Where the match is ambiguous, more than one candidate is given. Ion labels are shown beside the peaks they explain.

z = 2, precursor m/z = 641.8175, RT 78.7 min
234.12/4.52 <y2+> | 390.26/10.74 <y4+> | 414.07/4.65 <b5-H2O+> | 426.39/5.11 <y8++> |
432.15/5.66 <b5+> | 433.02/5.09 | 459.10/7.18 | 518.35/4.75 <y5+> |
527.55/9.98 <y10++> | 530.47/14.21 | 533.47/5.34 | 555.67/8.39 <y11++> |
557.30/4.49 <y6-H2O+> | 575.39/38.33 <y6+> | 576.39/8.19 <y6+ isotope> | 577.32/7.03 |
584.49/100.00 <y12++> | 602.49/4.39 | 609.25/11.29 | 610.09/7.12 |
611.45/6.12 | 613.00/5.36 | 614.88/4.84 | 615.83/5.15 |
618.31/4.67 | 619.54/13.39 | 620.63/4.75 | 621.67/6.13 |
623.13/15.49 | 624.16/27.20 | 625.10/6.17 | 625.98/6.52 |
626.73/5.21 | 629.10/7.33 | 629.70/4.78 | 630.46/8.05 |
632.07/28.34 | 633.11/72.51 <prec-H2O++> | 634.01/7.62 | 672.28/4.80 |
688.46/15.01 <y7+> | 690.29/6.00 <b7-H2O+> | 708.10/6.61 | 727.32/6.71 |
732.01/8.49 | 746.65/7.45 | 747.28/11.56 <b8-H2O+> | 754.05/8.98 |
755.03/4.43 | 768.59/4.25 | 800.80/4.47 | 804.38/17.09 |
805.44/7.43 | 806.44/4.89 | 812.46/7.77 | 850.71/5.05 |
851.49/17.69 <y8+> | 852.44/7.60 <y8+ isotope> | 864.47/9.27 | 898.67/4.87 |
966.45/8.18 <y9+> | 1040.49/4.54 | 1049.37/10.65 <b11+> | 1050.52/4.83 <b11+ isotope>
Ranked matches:
#1 DGGSDYLGKGVSK (99%)
Precursor error: +0.3 ppm | Explained intensity: 51% | Bonds covered: 10 of 12 | From protein: phosphopyruvate hydratase (KIW84_031434, A0A9D4XT24) | Position in protein: 53-65 | Taxon: Pisum sativum

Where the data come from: This sample is of Lathyrus oleraceus origin. The sample: strain: k-3358 (low responsive); material: root; treatment: Rhizobium leguminosarum bv. viciae RCAM 1026 + arbuscular mycorrhizal fungi; time: 4 weeks growth; medium: non-sterile soil. Cleavage enzyme: trypsin. Measured on LTQ Orbitrap (CID). Fragment masses are of low resolution, good to about 0.5 m/z.